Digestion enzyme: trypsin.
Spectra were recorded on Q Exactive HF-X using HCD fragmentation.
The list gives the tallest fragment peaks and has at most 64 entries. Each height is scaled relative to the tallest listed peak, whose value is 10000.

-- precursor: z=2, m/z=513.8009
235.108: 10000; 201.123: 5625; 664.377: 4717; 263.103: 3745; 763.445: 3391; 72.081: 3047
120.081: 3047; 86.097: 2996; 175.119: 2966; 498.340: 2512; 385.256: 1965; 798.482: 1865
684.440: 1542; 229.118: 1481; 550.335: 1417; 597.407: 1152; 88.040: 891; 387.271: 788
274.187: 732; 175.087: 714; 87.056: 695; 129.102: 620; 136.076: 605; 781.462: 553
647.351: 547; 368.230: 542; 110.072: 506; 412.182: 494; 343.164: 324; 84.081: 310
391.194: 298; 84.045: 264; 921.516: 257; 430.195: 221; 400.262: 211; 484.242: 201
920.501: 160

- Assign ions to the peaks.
  m/z 175.119: y1 +R
m/z 385.256: y3 +PL
m/z 498.340: y4 +L
m/z 597.407: y5 +V
m/z 684.440: y6 +S
m/z 798.482: y7 +N
m/z 229.118: b2 +DL
m/z 343.164: b3 +N
m/z 430.195: b4 +S
m/z 368.230: y3-NH3
m/z 781.462: y7-NH3
m/z 412.182: b4-H2O
m/z 88.040: a1
m/z 201.123: a2
m/z 72.081: imm V
m/z 86.097: imm L/I
m/z 87.056: imm N

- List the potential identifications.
    DLNSVLPLR - confident, 99%
Probably mixed in: DFVNYLVR (2+, m/z 513.27): b2 263.103, y2 274.187, y3 387.271, y4 550.335, y5 664.377, y6 763.445